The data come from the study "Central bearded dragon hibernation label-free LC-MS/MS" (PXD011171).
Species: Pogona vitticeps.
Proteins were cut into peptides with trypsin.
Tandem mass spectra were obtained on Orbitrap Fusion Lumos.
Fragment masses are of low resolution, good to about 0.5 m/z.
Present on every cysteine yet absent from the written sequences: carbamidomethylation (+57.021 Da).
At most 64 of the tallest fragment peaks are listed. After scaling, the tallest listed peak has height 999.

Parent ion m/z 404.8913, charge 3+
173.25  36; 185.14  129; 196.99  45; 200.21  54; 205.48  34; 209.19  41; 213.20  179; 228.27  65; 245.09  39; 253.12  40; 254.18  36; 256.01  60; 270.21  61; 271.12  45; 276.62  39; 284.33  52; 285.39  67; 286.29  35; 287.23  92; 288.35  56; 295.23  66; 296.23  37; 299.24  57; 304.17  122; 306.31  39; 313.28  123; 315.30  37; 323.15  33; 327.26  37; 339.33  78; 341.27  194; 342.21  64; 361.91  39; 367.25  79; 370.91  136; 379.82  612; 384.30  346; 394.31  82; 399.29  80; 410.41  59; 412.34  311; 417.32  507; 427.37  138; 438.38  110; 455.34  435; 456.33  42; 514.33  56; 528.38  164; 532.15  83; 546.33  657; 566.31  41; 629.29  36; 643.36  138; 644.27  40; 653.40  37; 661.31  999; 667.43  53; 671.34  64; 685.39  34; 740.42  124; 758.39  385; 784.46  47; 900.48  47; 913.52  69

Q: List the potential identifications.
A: AKLAAPDELRE
Certainty: confident, 99%

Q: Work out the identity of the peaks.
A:
* 304.17 = y2
* 417.32 = y3
* 209.19 = y3(2+)
* 546.33 = y4
* 661.31 = y5
* 758.39 = y6
* 379.82 = y6(2+)
* 900.48 = y8
* 200.21 = b2
* 313.28 = b3
* 384.30 = b4
* 228.27 = b5(2+)
* 667.43 = b7
* 287.23 = y2-NH3
* 528.38 = y4-H2O
* 643.36 = y5-H2O
* 740.42 = y6-H2O
* 370.91 = y6-H2O(2+)
* 295.23 = b3-H2O
* 367.25 = b4-NH3
* 427.37 = a5
* 455.34 = b5 or b9(2+)
* 644.27 = y5-H2O+i

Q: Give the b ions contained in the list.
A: b2, b3, b4, b5 and b7.

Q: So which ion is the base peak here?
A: The ion y5 accounts for m/z 661.31: the last 5 residues (DELRE), charge 1+.

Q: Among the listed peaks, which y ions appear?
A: y2, y3, y4, y5, y6 and y8.